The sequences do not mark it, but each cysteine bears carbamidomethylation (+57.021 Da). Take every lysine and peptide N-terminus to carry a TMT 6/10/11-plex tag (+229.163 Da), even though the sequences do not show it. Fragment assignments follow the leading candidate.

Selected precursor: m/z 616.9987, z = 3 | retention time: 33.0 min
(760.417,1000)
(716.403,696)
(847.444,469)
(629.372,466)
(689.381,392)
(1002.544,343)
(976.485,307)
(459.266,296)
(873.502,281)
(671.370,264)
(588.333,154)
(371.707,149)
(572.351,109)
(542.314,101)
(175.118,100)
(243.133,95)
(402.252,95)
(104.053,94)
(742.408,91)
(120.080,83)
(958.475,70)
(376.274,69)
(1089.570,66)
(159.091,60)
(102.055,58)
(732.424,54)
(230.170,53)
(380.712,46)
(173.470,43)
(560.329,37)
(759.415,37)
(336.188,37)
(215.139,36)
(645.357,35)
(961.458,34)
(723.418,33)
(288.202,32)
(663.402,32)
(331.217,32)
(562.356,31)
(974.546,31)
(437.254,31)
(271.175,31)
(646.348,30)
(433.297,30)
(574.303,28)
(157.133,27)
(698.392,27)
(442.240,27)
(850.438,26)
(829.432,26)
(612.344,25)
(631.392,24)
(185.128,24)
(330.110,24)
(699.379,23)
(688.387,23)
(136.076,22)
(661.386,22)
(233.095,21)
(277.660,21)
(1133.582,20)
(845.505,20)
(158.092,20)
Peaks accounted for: 102.06 (Imm-E) | 104.05 (Imm-M) | 157.13 (AL-CO internal) | 158.09 (y1-NH3) | 159.09 (Imm-W) | 175.12 (y1) | 185.13 (AL internal) | 215.14 (LE-CO internal) | 230.17 (whole tag) | 243.13 (LE internal) | 271.18 (y2-NH3) | 288.20 (y2) | 331.22 (b1) | 402.25 (b2) | 442.24 (y4-NH3) | 459.27 (y4) | 572.35 (y5) | 588.33 (b3) | 612.34 (y6-NH3) | 629.37 (y6) | 661.39 (a4) | 671.37 (b4-H2O) | 689.38 (b4) | 698.39 (y7-H2O) | 699.38 (y7-NH3) | 716.40 (y7) | 732.42 (a5) | 742.41 (b5-H2O) | 760.42 (b5) | 829.43 (y8-H2O) | 845.51 (a6) | 847.44 (y8) | 873.50 (b6) | 958.48 (y9-H2O) | 974.55 (a7) | 976.49 (y9) | 1002.54 (b7) | 1089.57 (y10) | 1133.58 (b8)
Best candidate: TAWTALEMSGLGNLR
Confidence: near certain
Lower-ranked matches: -
Modified residues: only the fixed ones | Formula: C78[13C]4H134N21[15N]O24S | Monoisotopic mass: 1847.9767 Da | Bond coverage: 13 of 14 | Taxon: Chaetomium thermophilum | Precursor neutral mass: 1847.974 Da | Stretches of unproven order: G12-N13

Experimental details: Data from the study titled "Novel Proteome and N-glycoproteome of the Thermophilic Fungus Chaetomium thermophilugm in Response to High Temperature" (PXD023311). Sample from Thermochaetoides thermophila. Experimental condition: strain: CGMCC 3.17990; material: mycelium; medium: CCM medium; time: 3 days growth; temperature: 30, 50 and 55 °C mixed in one TMT set; fraction: 5. Peptides were generated by digestion with trypsin. These are HCD spectra acquired on Q Exactive Plus.